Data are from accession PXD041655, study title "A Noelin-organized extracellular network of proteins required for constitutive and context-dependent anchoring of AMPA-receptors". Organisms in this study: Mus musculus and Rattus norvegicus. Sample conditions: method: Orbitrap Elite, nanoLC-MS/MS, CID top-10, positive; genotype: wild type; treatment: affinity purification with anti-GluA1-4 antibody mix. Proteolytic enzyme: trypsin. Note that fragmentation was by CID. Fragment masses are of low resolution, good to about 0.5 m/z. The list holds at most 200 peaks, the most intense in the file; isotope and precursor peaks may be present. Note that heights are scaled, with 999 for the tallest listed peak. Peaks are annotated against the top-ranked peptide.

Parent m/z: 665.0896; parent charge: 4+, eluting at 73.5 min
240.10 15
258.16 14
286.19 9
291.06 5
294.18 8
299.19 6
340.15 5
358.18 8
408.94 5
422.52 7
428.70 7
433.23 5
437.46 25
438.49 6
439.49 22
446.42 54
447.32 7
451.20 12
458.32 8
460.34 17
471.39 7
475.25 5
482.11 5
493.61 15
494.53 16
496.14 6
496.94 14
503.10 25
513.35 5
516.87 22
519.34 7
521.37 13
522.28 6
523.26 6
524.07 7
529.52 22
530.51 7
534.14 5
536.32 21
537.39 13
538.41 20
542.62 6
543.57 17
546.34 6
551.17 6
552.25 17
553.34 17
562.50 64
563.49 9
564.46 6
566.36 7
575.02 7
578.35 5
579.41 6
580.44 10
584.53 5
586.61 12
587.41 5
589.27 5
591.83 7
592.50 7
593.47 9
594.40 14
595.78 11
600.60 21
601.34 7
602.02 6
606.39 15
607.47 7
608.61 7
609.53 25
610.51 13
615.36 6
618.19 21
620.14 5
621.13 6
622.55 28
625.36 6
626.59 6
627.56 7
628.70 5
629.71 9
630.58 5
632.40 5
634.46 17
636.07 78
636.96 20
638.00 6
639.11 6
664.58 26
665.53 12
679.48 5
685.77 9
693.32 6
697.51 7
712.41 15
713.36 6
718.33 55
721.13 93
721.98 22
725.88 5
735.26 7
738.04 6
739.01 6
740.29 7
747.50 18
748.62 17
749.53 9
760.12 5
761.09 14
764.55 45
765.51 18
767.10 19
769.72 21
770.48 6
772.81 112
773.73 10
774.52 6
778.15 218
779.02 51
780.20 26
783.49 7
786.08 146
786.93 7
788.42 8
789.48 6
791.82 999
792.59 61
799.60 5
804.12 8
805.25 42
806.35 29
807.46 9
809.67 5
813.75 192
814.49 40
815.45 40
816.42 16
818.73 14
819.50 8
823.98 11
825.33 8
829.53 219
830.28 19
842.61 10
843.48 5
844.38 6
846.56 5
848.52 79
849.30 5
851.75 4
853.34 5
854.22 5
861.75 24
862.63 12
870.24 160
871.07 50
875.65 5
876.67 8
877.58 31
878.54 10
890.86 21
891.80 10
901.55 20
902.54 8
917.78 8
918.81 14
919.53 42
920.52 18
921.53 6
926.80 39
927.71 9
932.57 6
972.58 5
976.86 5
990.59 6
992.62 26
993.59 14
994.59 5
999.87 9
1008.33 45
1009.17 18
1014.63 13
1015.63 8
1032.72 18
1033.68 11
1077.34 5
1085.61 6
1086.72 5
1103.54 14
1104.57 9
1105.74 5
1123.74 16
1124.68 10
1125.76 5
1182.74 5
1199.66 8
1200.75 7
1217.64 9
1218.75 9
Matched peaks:
y4: 536.32
y6 +DL: 764.55
y7 +I: 877.58
y7(2+): 439.49
y8 +D: 992.62
y9(2+) +M: 562.50
y10(2+) +F: 636.07
y12(2+) +LG: 721.13
y13(2+) +N: 778.15
y14(2+) +A: 813.75
y15(2+) +L: 870.24
y16(2+) +I: 926.80
y17(2+) +Y: 1008.33
y19(3+) +YH: 772.81
y20(3+) +G: 791.82
y21(3+) +I: 829.53
b8: 919.53
b9(2+) +L: 516.87
b11(2+) +AN: 609.53
y6 13C: 765.51
y7 13C: 878.54
b8 13C: 920.52
y8 13C: 993.59
Peptide matches:
- N[+0.9840]GIGYHYILANLGFMDIDLNKFK [0.90]
Modified residues: deamidation on N1 | Precursor mass error: -2.5 ppm | Share of listed intensity explained: 53% | Bond coverage: 15 of 22 | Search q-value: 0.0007 | Precursor neutral mass: 2656.329 Da